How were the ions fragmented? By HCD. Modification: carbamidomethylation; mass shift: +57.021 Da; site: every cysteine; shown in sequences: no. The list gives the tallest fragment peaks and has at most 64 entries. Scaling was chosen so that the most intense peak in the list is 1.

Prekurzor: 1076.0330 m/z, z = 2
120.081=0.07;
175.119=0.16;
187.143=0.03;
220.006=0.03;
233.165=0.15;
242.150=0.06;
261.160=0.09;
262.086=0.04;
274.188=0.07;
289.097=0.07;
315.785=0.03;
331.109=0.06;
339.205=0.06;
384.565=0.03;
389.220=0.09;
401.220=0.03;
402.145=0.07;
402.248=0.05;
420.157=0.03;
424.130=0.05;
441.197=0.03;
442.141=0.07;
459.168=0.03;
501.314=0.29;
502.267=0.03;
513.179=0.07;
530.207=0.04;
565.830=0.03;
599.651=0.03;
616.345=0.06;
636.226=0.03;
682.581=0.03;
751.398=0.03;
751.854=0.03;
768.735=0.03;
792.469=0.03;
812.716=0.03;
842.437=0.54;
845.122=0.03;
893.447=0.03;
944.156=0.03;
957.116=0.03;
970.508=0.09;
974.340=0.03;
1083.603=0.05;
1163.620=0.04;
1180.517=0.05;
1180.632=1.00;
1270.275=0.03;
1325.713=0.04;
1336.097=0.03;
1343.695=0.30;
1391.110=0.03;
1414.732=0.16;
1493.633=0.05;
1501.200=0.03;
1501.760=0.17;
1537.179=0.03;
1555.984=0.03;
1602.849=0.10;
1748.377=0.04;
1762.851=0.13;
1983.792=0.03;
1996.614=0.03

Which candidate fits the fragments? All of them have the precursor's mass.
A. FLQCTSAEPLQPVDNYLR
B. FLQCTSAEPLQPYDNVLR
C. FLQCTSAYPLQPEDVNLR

C, which is FLQCTSAYPLQPEDVNLR.

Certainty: confident
Peaks accounted for: y_1 175.119, y_3 402.248, y_4 501.314, y_5 616.345, y_7 842.437, y_8 970.508, y_10 1180.632, y_11 1343.695, y_12 1414.732, y_13 1501.760, y_13++ 751.398, y_15 1762.851, b_2 261.160, b_3 389.220, y_10-NH3 1163.620, a_2 233.165, int. LQ 242.150, int. CT 262.086, int. QC 289.097, int. PLQ 339.205, int. CTSA 420.157, int. PEDV 441.197, int. YPLQ 502.267, imm. F 120.081